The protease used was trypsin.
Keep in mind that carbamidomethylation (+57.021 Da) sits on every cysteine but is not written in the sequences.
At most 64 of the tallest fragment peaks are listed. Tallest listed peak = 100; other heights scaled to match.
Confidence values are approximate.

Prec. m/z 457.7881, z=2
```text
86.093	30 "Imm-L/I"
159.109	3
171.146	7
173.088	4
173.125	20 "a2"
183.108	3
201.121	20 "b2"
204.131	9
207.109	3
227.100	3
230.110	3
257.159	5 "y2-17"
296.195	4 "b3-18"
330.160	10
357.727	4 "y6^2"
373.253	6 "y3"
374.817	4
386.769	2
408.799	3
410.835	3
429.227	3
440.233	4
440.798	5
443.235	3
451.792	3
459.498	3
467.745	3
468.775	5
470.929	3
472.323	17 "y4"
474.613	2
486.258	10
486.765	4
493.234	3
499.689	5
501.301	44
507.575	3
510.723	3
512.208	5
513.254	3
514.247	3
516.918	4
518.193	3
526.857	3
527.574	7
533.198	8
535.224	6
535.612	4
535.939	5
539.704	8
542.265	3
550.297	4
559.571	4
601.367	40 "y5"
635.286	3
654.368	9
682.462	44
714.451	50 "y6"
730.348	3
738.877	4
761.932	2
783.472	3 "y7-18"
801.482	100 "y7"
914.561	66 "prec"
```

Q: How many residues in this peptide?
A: A total of 8 residues.

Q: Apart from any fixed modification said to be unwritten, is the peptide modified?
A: Modifications to report: none.

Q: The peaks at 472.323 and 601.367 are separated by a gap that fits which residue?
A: Here the gap is 129.044, a match for glutamate (E) with its residue mass of 129.043.

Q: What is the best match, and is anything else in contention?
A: ISLEVVVR, firm, 99%

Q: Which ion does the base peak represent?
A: That's y7 at m/z 801.482, in other words the last 7 residues (SLEVVVR), charge 1+.

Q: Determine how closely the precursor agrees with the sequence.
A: The error is +2.2 ppm, given a calculated m/z of 457.7871.